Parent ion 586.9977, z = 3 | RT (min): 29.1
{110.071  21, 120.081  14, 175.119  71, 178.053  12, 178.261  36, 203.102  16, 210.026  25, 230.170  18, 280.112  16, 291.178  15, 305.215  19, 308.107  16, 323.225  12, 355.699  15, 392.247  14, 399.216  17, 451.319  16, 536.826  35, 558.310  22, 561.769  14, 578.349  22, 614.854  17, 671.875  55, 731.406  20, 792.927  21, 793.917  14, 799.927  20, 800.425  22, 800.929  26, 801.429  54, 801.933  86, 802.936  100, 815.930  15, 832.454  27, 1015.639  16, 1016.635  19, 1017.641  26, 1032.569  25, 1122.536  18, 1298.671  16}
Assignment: [TMTpro]-RHESLTSLNLER - confident
Error: +0.2 ppm; Share of listed intensity explained: 32%; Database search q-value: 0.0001; Species: Mus musculus; Precursor neutral mass: 1757.971 Da
Peaks accounted for:
imm. H: 110.071
y1: 175.119
b2-17^2: 291.178
whole tag: 305.215
b3-17^2: 355.699
b4-17^2: 399.216
b7^2: 558.310
b8^2: 614.854
b9^2: 671.875
y6: 731.406
y7: 832.454
y9: 1032.569
y11: 1298.671

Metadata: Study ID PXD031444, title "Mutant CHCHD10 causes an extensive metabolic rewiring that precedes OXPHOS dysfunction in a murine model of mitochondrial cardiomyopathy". This one is from Mus musculus. Sample conditions: material: heart. The digestion used trypsin. Spectra were recorded on Orbitrap Fusion Lumos using HCD fragmentation.